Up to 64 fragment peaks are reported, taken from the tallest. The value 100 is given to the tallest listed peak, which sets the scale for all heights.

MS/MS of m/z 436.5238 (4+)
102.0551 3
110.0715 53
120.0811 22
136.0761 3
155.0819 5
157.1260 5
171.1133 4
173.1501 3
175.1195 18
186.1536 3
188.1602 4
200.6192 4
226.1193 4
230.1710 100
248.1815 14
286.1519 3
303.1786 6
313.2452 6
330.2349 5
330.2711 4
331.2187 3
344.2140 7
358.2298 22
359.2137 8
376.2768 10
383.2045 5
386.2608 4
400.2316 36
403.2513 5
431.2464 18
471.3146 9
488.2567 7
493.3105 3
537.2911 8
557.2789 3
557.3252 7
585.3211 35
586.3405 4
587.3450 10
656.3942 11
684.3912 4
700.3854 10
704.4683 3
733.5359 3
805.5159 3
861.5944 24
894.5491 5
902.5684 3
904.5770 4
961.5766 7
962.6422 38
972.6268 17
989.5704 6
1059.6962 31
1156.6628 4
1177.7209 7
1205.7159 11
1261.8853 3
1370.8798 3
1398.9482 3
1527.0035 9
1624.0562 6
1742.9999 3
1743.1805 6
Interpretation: [TMT6plex]-NSPGVPTGAK[TMT6plex]K[TMT6plex]
Confidence in the match: 99%
PTMs: a TMT 6/10/11-plex tag on the N-terminus, a TMT 6/10/11-plex tag on K10 and a TMT 6/10/11-plex tag on K11
Elemental formula: C69[13C]12H138N17[15N]3O21
Error: +0.1 ppm
Explained intensity: 42%
Backbone bonds with an ion: 8 of 10
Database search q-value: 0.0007
Protein match: Golgin subfamily A member 2 (GOLGA2, Q08379)
Protein positions: 36-46
Neutral mass: 1742.066 Da
Labelled peaks:
230.17	whole tag
962.64	y5+
585.32	b4+
1059.70	y6+
861.59	y4+
431.25	b2+
656.39	a5+
376.28	y1+
557.33	a4+
344.21	b1+
403.25	a2+
684.39	b5+
733.54	y2+

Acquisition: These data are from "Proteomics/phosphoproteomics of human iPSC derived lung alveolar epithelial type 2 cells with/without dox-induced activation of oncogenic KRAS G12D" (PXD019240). The sample was prepared from Homo sapiens. The protease here was trypsin. The peptides were measured on Q Exactive HF-X. Multiply charged fragments may be listed at their singly charged m/z, since the data were charge-deconvoluted.